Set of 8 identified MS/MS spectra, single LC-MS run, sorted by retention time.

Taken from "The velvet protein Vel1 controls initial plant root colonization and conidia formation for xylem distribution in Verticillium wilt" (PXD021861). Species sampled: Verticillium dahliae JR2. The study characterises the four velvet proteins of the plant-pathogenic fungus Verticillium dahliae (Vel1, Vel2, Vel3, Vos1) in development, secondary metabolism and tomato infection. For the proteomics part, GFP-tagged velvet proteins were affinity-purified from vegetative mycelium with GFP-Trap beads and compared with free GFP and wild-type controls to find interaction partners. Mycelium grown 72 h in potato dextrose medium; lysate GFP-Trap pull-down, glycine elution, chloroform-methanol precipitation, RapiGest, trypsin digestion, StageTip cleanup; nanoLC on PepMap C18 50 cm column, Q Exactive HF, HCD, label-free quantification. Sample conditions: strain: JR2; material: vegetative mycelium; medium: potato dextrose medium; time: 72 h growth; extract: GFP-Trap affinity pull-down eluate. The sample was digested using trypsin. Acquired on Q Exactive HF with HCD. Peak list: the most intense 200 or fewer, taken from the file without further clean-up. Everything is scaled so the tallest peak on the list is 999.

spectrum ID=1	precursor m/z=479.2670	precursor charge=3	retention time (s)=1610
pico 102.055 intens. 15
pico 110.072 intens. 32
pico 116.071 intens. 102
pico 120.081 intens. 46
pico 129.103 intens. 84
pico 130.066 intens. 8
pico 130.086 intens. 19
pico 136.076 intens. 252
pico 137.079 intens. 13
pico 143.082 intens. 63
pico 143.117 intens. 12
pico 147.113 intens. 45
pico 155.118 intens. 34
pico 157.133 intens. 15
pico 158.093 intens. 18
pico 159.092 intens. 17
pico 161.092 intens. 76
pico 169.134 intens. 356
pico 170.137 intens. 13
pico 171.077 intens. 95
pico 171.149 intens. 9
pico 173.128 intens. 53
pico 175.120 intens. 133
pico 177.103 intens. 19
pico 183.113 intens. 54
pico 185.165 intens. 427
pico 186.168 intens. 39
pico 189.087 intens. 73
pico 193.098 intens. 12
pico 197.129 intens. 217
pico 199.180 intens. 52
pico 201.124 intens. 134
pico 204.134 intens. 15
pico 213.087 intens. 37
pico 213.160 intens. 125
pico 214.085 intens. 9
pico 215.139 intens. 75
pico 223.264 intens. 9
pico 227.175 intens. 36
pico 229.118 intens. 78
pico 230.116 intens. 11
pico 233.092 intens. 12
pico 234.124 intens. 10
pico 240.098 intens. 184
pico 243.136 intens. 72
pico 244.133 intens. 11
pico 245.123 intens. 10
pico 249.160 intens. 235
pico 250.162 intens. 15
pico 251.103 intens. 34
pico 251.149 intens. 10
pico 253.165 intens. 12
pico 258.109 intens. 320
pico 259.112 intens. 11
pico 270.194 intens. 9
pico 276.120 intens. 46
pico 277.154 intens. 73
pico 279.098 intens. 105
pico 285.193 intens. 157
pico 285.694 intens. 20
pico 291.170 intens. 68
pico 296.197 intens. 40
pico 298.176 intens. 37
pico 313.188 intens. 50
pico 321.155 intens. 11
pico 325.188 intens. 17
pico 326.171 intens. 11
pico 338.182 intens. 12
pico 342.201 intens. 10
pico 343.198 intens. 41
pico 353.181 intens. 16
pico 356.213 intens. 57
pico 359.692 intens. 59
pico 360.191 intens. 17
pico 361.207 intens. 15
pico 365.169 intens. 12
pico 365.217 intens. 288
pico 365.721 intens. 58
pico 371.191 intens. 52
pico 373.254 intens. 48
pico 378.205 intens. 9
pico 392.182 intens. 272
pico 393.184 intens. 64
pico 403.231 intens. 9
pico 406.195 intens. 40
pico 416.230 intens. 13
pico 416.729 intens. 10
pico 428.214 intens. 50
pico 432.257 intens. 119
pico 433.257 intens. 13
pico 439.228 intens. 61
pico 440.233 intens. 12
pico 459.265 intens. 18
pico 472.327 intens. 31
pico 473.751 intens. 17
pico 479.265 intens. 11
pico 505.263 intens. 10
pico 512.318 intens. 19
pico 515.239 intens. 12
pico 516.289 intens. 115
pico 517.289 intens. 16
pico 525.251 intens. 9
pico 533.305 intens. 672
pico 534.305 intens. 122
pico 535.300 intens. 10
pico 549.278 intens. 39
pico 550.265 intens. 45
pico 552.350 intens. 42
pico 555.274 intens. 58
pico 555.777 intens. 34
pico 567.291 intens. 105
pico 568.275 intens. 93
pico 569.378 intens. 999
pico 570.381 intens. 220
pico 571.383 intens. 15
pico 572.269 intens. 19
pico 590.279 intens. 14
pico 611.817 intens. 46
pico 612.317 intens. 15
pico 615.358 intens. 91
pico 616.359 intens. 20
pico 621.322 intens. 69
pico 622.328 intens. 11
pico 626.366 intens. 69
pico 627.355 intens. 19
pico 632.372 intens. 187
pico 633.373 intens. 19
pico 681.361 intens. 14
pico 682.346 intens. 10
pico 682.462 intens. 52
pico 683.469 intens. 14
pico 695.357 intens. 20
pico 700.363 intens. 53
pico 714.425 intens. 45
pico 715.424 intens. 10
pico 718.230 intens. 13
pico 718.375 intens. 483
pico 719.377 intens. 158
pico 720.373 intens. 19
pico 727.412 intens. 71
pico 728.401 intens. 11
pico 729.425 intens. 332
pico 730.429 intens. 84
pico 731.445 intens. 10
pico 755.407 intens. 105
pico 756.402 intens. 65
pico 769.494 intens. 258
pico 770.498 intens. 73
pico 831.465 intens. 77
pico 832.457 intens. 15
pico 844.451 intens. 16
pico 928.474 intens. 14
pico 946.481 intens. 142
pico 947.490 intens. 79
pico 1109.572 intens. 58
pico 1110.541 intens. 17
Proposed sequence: VILYDLPSKDSGK with an M+1 precursor, probability 99%
Intensity explained: 26%
Species: Verticillium dahliae
Fragment matches: y7 718.375; a2 185.165; internal-LYD 392.182; imm. Y 136.076; y7+i 719.377; y9 946.481; b2 213.160; y1-H2O 129.103; y9+i 947.490; y8 831.465; y6 621.322; y3 291.170; internal-LYD+i 393.184; y7(2+) 359.692; y10(2+) 555.274; y7-H2O 700.363; internal-PSK 313.188; internal-PSKD 428.214; y11(2+) 611.817; y1 147.113; y4 406.195; a2+i 186.168; internal-LPS 298.176; y10(2+)+i 555.777; y1-NH3 130.086; internal-PSKDSG 572.269; y9(2+) 473.751; y7(2+)+i 360.191; y11(2+)+i 612.317; y2 204.134; y9-H2O 928.474; imm. Y+i 137.079; y8(2+) 416.230; internal-DLP 326.171; y6+i 622.328; y8(2+)+i 416.729; internal-ILYD 505.263

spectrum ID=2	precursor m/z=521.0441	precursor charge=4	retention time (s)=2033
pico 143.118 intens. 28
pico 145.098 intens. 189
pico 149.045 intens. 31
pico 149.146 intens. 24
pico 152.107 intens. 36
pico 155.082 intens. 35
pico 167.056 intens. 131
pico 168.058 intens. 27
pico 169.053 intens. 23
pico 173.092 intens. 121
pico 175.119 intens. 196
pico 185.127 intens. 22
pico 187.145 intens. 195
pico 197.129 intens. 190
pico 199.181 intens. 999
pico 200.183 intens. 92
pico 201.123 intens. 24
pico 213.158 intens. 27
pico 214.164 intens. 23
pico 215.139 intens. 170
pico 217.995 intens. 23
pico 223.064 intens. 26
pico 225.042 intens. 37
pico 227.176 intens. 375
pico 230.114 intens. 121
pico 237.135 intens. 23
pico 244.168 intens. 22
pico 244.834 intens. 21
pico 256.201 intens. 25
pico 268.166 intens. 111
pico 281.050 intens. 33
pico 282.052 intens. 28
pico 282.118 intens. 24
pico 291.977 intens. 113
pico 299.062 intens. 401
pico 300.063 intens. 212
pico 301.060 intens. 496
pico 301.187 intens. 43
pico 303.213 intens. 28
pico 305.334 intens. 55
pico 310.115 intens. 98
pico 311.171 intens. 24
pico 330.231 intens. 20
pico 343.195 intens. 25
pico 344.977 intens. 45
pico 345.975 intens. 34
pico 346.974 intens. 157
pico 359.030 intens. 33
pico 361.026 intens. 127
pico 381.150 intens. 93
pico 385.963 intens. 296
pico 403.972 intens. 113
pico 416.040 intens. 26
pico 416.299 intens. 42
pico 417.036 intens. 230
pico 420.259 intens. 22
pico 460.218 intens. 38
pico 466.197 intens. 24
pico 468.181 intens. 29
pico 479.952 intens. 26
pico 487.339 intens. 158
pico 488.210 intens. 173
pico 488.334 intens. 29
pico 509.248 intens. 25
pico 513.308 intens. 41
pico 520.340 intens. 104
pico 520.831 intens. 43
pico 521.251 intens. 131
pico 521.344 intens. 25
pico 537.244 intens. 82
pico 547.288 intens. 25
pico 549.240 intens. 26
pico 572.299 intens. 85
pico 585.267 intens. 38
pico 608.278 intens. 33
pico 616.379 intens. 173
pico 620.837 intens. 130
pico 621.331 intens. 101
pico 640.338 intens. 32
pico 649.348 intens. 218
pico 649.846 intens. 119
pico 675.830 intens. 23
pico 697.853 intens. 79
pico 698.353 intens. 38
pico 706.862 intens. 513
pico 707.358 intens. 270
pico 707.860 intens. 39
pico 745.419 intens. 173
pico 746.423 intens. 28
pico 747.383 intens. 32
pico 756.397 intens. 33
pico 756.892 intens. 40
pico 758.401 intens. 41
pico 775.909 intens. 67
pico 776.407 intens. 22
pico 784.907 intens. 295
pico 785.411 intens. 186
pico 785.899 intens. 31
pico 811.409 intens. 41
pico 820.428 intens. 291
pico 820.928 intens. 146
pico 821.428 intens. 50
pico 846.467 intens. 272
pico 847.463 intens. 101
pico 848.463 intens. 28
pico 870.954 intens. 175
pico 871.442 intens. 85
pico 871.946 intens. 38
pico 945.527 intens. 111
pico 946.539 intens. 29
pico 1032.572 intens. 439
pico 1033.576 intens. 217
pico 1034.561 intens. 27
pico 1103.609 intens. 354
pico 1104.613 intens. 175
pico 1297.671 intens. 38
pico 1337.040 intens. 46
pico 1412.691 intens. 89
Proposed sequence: LILTAGVN[Deamidated]GHASVTEEALKR with an M+1 precursor, probability 90%
Intensity explained: 63%
Fragment matches: a2 199.181; y13(2+) 706.862; y9 1032.572; b2 227.176; y10 1103.609; y15(2+) 784.907; y16(2+) 820.428; y7 846.467; y13(2+)+i 707.358; y12(2+) 649.348; y9+i 1033.576; y1 175.119; internal-LT-CO 187.145; internal-LT-H2O 197.129; internal-TA-CO 145.098; y15(2+)+i 785.411; y17(2+) 870.954; y10+i 1104.613; y5 616.379; y6 745.419; internal-LT 215.139; y4 487.339; y16(2+)+i 820.928; y11(2+) 620.837; internal-TAG 230.114; internal-TA 173.092; y12(2+)+i 649.846; y8 945.527; internal-N[Deamidated]GH 310.115; internal-N[Deamidated]GHA 381.150; a2+i 200.183; y13-H2O(2+) 697.853; y15-H2O(2+) 775.909; y16(2+)+2i 821.428; y3 416.299; y16-H2O(2+) 811.409; y14(2+)+i 756.892; y13(2+)+2i 707.860; y13-H2O(2+)+i 698.353; y12 1297.671; internal-TA-H2O 155.082; y14(2+) 756.397; y12-H2O(2+) 640.338; y14-H2O(2+) 747.383; y2 303.213; y6+i 746.423; y16(3+) 547.288; internal-VT 201.123; y15-H2O(2+)+i 776.407; y4(2+) 244.168; internal-AL 185.127

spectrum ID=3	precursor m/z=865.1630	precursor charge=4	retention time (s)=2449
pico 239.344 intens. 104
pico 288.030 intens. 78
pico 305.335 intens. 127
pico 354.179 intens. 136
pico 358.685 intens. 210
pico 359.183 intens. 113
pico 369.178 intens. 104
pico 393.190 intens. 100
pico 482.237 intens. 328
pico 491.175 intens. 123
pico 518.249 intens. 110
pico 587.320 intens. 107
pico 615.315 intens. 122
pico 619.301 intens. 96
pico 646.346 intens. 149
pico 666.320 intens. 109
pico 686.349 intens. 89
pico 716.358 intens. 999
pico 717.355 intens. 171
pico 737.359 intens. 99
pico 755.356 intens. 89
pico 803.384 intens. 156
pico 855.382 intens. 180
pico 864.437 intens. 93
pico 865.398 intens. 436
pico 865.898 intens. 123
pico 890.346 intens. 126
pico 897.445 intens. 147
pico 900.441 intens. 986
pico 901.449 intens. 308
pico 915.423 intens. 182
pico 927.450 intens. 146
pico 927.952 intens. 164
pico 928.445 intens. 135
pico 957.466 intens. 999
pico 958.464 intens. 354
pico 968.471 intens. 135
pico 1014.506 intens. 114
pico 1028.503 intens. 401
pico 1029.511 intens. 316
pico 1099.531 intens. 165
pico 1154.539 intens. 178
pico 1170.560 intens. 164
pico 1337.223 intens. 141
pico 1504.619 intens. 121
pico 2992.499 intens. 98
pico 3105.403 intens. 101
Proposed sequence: VTVEWAN[Deamidated]GGVSGSSGDVPQQQTTAAAGPSPTGDAQK with an M+1 precursor, probability 85%
Intensity explained: 71%
Species: Verticillium dahliae
Fragment matches: y7 716.358; y10 957.466; y9 900.441; y11 1028.503; y10+i 958.464; internal-PQQQ 482.237; y11+i 1029.511; y9+i 901.449; y7(2+) 358.685; b9 915.423; y7+i 717.355; y12 1099.531; y19(2+)+i 927.952; y13 1170.560; y8 803.384; y19(2+) 927.450; internal-PQQ 354.179; y20-NH3(2+) 968.471; b5 615.315; b10 1014.506; y5 518.249; a5 587.320; internal-GDVP 369.178; y8-H2O(2+) 393.190; y6 619.301; b6 686.349

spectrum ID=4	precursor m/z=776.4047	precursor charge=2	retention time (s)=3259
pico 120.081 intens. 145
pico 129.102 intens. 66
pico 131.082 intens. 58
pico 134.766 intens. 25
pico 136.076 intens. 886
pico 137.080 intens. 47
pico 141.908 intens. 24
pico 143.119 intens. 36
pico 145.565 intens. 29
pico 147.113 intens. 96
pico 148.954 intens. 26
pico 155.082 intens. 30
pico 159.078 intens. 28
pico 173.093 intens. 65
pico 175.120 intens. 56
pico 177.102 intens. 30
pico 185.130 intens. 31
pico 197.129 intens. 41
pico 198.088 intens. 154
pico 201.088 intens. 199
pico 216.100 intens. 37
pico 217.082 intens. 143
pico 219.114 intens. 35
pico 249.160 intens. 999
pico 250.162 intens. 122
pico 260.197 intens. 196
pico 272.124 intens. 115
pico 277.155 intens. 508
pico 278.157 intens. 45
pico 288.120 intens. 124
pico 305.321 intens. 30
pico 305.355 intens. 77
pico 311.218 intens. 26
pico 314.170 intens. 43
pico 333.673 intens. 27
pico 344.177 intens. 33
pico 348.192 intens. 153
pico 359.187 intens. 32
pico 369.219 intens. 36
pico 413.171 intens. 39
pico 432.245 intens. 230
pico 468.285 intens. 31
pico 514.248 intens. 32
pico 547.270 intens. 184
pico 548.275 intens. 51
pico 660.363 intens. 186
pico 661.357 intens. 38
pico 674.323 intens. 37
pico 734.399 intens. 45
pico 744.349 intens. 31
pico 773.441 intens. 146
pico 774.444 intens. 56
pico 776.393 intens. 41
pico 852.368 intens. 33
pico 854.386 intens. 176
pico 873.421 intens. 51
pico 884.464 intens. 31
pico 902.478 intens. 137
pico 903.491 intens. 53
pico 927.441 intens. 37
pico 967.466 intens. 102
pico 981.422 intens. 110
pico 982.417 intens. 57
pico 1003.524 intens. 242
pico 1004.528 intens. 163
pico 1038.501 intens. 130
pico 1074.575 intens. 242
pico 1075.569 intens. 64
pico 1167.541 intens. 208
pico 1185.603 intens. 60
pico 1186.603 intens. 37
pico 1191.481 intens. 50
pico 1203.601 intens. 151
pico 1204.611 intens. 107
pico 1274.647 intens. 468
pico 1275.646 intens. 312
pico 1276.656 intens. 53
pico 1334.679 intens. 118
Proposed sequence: YLAEATELIDGDLK with an M+1 precursor, probability 99%
Intensity explained: 71%
Fragment matches: a2 249.160; imm. Y 136.076; b2 277.155; y12 1274.647; y12+i 1275.646; y10 1074.575; y9 1003.524; y4 432.245; internal-AE 201.088; y2 260.197; y6 660.363; y5 547.270; y9+i 1004.528; b3 348.192; y11 1203.601; y7 773.441; y8 902.478; a2+i 250.162; internal-AEA 272.124; y11+i 1204.611; y1 147.113; y1-H2O 129.102; internal-AT 173.093; y10+i 1075.569; y11-H2O 1185.603; y7+i 774.444; y12+2i 1276.656; y5+i 548.275; imm. Y+i 137.080; b2+i 278.157; internal-LAE 314.170; y11-H2O+i 1186.603; y8-H2O 884.464; internal-LA 185.130; internal-AT-H2O 155.082

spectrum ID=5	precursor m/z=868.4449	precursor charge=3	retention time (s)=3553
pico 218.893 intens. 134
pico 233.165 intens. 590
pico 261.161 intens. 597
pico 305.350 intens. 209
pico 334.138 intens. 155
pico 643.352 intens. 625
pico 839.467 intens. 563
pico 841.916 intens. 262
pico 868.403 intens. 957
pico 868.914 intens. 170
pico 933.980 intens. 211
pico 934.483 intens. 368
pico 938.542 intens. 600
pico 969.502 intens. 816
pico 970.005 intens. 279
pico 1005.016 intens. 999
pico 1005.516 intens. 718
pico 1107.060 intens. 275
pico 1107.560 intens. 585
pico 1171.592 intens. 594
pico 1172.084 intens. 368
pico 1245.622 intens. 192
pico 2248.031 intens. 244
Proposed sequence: LFEGFAAALASGREEDVPVPATQAR with an M+1 precursor, probability 90%
Intensity explained: 82%
Fragment matches: y20(2+) 1005.016; y19(2+) 969.502; y20(2+)+i 1005.516; y6 643.352; y9 938.542; b2 261.161; y23(2+) 1171.592; a2 233.165; y22(2+)+i 1107.560; y8 839.467; y23(2+)+i 1172.084; y18(2+)+i 934.483; y19(2+)+i 970.005; y22(2+) 1107.060; y16(2+) 841.916; y18(2+) 933.980; internal-FEG 334.138

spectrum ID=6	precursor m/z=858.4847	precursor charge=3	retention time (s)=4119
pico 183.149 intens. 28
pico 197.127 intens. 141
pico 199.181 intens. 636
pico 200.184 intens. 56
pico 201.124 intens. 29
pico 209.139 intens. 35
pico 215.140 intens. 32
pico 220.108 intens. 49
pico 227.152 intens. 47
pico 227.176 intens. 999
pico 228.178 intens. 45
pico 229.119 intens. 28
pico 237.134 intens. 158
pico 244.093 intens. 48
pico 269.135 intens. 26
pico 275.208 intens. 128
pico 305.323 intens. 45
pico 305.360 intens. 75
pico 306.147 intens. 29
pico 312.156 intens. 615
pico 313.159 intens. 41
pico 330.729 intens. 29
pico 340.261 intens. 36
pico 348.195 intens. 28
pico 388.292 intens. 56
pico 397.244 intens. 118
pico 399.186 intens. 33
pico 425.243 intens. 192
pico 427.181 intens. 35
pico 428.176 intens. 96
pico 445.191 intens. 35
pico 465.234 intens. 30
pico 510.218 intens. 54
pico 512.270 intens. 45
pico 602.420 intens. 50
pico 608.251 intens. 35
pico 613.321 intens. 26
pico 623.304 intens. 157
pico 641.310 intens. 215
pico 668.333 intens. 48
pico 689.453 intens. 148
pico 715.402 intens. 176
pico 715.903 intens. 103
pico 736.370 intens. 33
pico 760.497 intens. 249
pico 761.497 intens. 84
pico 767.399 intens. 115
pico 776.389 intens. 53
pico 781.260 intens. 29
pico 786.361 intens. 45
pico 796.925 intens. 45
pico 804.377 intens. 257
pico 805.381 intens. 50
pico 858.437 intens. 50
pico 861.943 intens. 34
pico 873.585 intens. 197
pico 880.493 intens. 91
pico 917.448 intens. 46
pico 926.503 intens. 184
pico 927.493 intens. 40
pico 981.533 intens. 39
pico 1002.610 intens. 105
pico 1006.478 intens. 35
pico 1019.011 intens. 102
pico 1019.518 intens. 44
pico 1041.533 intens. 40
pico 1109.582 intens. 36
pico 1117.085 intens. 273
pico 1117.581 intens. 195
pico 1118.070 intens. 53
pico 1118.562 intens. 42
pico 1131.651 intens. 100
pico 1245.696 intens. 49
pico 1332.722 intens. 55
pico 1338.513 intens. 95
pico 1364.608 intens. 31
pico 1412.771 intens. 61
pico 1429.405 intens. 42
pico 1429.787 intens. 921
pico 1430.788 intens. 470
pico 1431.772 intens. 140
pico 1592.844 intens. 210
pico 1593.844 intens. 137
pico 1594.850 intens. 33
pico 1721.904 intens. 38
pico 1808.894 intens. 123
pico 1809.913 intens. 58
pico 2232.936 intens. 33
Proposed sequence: ILIPVDLSEYPSNEEIASTLLKK with an M+1 precursor, probability 99%
Intensity explained: 71%
Fragment matches: b2 227.176; y13 1429.787; a2 199.181; internal-PVD 312.156; y13+i 1430.788; y20(2+) 1117.085; y7 760.497; internal-PVDLSE 641.310; y14 1592.844; y8 873.585; y20(2+)+i 1117.581; y13(2+) 715.402; y6 689.453; internal-PV 197.127; y14+i 1593.844; y2 275.208; y16 1808.894; y9 1002.610; y13(2+)+i 715.903; y18(2+) 1019.011; y10 1131.651; internal-PSNE 428.176; y7+i 761.497; y13-NH3 1412.771; a2+i 200.184; y3 388.292; y12 1332.722; y5 602.420; y11 1245.696; internal-NE 244.093; b2+i 228.178; y14(2+) 796.925; internal-PVDLS 512.270; y18(2+)+i 1019.518; internal-PVD+i 313.159; y15 1721.904; b3 340.261; internal-DLSE 445.191; y14+2i 1594.850; internal-TL 215.140; internal-LS 201.124; internal-DL 229.119

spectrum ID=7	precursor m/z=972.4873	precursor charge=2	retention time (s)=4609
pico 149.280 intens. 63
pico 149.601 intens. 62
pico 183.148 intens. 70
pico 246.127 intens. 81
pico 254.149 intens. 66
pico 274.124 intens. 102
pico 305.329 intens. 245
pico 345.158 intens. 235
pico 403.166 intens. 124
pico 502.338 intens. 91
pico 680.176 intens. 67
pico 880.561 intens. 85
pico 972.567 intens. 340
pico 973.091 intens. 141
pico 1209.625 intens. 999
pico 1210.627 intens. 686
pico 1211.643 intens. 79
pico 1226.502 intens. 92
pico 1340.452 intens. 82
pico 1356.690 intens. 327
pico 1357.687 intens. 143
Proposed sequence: ALC[Carbamidomethyl]LEFPQFGYDILTR with an M+1 precursor, probability 90%
Intensity explained: 67%
Fragment matches: y10 1209.625; y10+i 1210.627; y11 1356.690; b3 345.158; y11+i 1357.687; internal-C[Carbamidomethyl]LE 403.166; internal-LC[Carbamidomethyl] 274.124; y4 502.338; internal-LC[Carbamidomethyl]-CO 246.127

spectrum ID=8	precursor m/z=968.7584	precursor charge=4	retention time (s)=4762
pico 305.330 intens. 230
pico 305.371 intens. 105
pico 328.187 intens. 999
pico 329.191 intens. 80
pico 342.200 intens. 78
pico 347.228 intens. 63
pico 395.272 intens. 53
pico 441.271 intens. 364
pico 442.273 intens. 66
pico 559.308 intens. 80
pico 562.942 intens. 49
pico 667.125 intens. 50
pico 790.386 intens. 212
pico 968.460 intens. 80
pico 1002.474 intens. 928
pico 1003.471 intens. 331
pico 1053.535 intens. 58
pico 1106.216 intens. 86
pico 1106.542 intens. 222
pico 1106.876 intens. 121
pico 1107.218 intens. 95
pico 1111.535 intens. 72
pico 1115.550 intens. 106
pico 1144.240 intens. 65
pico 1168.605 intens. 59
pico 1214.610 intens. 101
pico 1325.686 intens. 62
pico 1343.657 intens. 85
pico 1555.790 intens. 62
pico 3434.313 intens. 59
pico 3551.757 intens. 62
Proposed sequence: DLVLIPIAFTSDHIETLYEIDKEVIPDSGSPDTVK with an M+2 precursor, probability 90%
Intensity explained: 79%
Species: Verticillium dahliae
Fragment matches: b3 328.187; y10 1002.474; b4 441.271; y10+i 1003.471; y30(3+)+i 1106.542; y8 790.386; y30(3+)+2i 1106.876; y11 1115.550; y12 1214.610; y30(3+)+3i 1107.218; y30(3+) 1106.216; y13 1343.657; y5 559.308; b3+i 329.191; internal-EVI 342.200; b4+i 442.273; y3 347.228